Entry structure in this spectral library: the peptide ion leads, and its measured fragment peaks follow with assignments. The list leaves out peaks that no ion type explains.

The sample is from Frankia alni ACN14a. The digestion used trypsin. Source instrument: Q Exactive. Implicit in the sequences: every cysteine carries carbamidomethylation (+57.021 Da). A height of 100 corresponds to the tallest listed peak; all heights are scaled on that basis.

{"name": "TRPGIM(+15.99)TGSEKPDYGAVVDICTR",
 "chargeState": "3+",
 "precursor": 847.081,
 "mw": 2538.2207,
 "MZ": [175.118, 213.087, 241.130, 258.156, 376.148, 436.195, 497.318, 504.208, 525.311, 549.283, 587.794, 636.320, 664.308, 672.350, 683.328, 693.836, 747.379, 761.366, 763.378, 775.369, 825.749, 830.406, 839.393, 841.080, 841.417, 862.445, 888.937, 917.444, 933.483, 934.462, 982.497, 990.505, 995.972, 1018.496, 1046.494, 1064.512, 1109.539, 1110.591, 1141.528, 1153.571, 1174.594, 1268.596, 1365.649],
 "RelativeIntensity": [13.1, 17.6, 45.4, 35.4, 8.1, 9.4, 11.5, 9.7, 10.4, 54.2, 4.2, 4.7, 33.9, 11.1, 33.0, 27.1, 7.4, 10.9, 66.9, 10.6, 89.1, 11.3, 10.6, 4.8, 16.0, 36.6, 4.7, 18.5, 24.6, 8.7, 31.1, 70.3, 10.4, 4.4, 46.5, 3.5, 4.7, 43.7, 8.7, 57.9, 32.9, 18.9, 100.0],
 "ann": ["y1", "int. PD", "b2-NH3", "b2", "int. PDY", "y3", "a5", "int. PDYGA", "b5", "y4", "b11 2+", "b12 2+", "y5", "b6", "y12 2+", "b13 2+", "y13 2+", "y21 3+", "y6", "b14 2+", "precursor-CH4SO 3+", "b8", "b16 2+", "precursor-H2O 3+", "precursor-NH3 3+", "y7", "b17 2+", "b9", "y8", "y17 2+", "b10-CH4SO", "y9", "b19 2+", "a10", "b10", "y19 2+", "y21-CH4SO 2+", "b11-CH4SO", "y21 2+", "y10", "b11", "y11", "y12"]}
Posterior probability: 99%

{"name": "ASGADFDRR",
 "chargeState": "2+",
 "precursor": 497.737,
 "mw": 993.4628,
 "MZ": [101.071, 112.087, 129.066, 131.081, 141.066, 145.060, 159.076, 175.119, 198.087, 216.098, 244.092, 259.138, 287.133, 297.161, 313.209, 314.193, 331.123, 331.220, 354.673, 390.194, 402.161, 418.701, 429.217, 462.220, 488.733, 576.289, 664.263, 691.313, 819.374, 820.367, 906.408],
 "RelativeIntensity": [15.4, 32.6, 19.0, 22.6, 6.1, 8.1, 33.5, 81.4, 28.9, 21.2, 5.6, 8.5, 5.9, 100.0, 16.4, 4.4, 7.4, 66.7, 4.7, 4.8, 4.8, 28.4, 4.9, 38.3, 35.6, 17.9, 5.6, 23.3, 18.8, 5.8, 5.6],
 "ann": ["int. GA-CO", "immonium R-NH3", "int. GA", "a2", "b2-H2O", "int. SG", "b2", "y1", "b3-H2O", "b3", "int. GAD", "a4", "b4", "y4 2+", "y2-H2O", "y2-NH3", "int. SGAD", "y2", "y5 2+", "y6 2+", "b5", "y7 2+", "y3-NH3", "y8 2+", "precursor-H2O 2+", "y4-NH3", "b7", "y5-NH3", "y7-NH3", "b8", "y8-NH3"]}
Posterior probability: 99%

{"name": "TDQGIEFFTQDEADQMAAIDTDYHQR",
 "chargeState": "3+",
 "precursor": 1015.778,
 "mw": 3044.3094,
 "MZ": [217.082, 244.093, 249.123, 277.118, 299.171, 301.114, 303.177, 327.129, 345.140, 384.150, 385.135, 402.160, 440.236, 474.184, 487.251, 492.207, 497.236, 515.246, 524.246, 603.301, 626.280, 644.291, 718.327, 773.347, 791.356, 819.374, 917.374, 934.401, 938.426, 995.416, 1047.486, 1054.452, 1118.523, 1127.994, 1189.560, 1201.530, 1257.538, 1266.046, 1320.602, 1431.638, 1448.659, 1563.688, 1634.725, 1763.777, 1878.807],
 "RelativeIntensity": [17.2, 19.9, 6.1, 6.5, 10.3, 9.7, 20.8, 6.6, 23.2, 11.5, 7.0, 40.9, 21.6, 6.5, 18.2, 6.3, 11.6, 18.3, 6.5, 49.9, 8.4, 9.2, 16.2, 6.8, 8.2, 56.0, 8.4, 100.0, 7.0, 6.6, 59.0, 14.2, 76.3, 11.9, 77.4, 11.5, 9.7, 12.4, 35.3, 12.7, 22.3, 20.2, 15.0, 7.2, 9.5],
 "ann": ["b2", "int. DQ", "int. FT", "int. EF", "int. QGI", "int. DQG", "y2", "b3-H2O", "b3", "b4-H2O", "b4-NH3", "b4", "y3", "int. TQDE", "a5", "int. FTQD", "b5-H2O", "b5", "y8 2+", "y4", "b6-H2O", "b6", "y5", "b7-H2O", "b7", "y6", "y7-NH3", "y7", "b8", "y17-NH3 2+", "y8", "y18 2+", "y9", "y19 2+", "y10", "y20 2+", "y21-NH3 2+", "y21 2+", "y11", "y12-NH3", "y12", "y13", "y14", "y15", "y16"]}
Posterior probability: 99%

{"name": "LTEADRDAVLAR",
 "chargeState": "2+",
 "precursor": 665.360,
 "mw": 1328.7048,
 "MZ": [112.087, 157.108, 158.093, 175.119, 187.144, 197.129, 215.139, 229.130, 231.097, 246.157, 326.171, 342.217, 359.240, 400.740, 458.309, 493.772, 529.346, 549.778, 558.294, 600.304, 608.815, 644.367, 656.355, 656.854, 686.344, 783.445, 801.371, 872.411, 898.478, 969.511, 971.481, 1084.569, 1098.549, 1127.603, 1155.599, 1199.595],
 "RelativeIntensity": [6.1, 1.9, 14.1, 100.0, 13.3, 8.2, 12.0, 10.7, 3.4, 6.2, 5.5, 6.5, 9.7, 62.5, 3.4, 24.9, 30.2, 1.8, 5.3, 2.0, 4.3, 15.8, 27.9, 29.3, 4.3, 4.1, 23.6, 6.1, 8.1, 12.0, 19.0, 13.7, 9.9, 8.6, 21.4, 5.5],
 "ann": ["immonium R-NH3", "y1-H2O", "y1-NH3", "y1", "a2", "b2-H2O", "b2", "y2-NH3", "int. TE", "y2", "b3-H2O", "y3-NH3", "y3", "y7 2+", "y4", "y9 2+", "y5", "y10-NH3 2+", "y10 2+", "y11-NH3 2+", "y11 2+", "y6", "precursor-H2O 2+", "precursor-H2O 2+ M+1", "b6", "y7-NH3", "b7", "b8", "y8-NH3", "y9-NH3", "b9", "b10", "y10-NH3", "a11", "b11", "y11-NH3"]}
Posterior probability: 99%